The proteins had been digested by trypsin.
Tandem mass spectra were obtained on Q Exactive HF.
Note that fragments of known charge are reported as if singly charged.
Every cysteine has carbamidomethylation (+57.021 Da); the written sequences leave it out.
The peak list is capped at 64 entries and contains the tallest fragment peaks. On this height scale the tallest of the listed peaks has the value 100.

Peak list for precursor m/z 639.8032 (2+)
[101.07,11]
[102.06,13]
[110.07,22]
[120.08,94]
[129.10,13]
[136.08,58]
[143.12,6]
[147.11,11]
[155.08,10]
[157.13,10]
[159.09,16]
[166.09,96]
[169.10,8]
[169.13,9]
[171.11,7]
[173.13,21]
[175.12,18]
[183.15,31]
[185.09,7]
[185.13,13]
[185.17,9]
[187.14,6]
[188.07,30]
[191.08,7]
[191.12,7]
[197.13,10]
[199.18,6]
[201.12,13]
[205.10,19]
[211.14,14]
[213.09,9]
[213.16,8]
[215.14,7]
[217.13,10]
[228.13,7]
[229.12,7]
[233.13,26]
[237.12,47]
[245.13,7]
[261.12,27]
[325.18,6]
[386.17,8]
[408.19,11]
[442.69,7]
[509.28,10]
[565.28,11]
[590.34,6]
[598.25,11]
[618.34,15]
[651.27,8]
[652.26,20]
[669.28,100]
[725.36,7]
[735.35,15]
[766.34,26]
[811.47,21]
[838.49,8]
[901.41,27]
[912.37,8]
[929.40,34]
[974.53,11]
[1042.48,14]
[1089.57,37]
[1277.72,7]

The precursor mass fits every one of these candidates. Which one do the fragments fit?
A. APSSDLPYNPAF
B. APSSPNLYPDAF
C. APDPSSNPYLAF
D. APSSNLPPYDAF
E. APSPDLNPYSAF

Choose C, APDPSSNPYLAF. Matched b and y fragment ions: 4 for A, 5 for B, 7 for C, 4 for D and 4 for E.

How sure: 99%
Ions assigned:
120.08 → imm F
136.08 → imm Y
157.13 → int LA-28
166.09 → y1
169.10 → b2
185.09 → int PS
185.13 → int LA
213.09 → int PD
233.13 → int PY-28
237.12 → y2
261.12 → int PY
386.17 → int PSSN
598.25 → int PDPSSN
651.27 → b7-18
652.26 → b7-17
669.28 → b7
766.34 → b8
901.41 → a9
912.37 → b9-17
929.40 → b9
1042.48 → b10